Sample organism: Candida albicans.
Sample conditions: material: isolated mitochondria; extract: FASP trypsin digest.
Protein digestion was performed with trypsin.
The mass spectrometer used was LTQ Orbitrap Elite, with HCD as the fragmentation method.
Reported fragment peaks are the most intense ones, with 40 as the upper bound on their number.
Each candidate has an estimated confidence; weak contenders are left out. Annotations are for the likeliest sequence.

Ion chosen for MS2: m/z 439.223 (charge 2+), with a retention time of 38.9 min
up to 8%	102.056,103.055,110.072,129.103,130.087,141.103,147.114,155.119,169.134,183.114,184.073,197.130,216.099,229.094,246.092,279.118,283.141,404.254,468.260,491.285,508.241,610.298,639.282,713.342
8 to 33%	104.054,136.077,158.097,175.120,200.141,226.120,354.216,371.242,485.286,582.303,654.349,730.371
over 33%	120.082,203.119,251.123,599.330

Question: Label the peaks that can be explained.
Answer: 175.120 -> y1 +R | 371.242 -> y3 +PV | 485.286 -> y4 +N | 599.330 -> y5 +N | 730.371 -> y6 +M | 279.118 -> b2 +FM | 354.216 -> y3-NH3 | 468.260 -> y4-NH3 | 582.303 -> y5-NH3 | 713.342 -> y6-NH3 | 251.123 -> a2 | 169.134 -> int(PV-CO) | 197.130 -> int(PV) | 229.094 -> int(NN) | 246.092 -> int(MN) | 104.054 -> Imm-M | 120.082 -> Imm-F

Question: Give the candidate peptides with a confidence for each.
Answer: FMNNPVR
Conf.: 99%

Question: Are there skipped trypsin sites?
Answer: Count: 0.

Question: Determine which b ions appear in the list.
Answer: b2.

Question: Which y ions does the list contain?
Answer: y1, y3, y4, y5 and y6.

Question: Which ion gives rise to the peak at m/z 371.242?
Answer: The ion y3 accounts for m/z 371.242: the last 3 residues (PVR), charge 1+.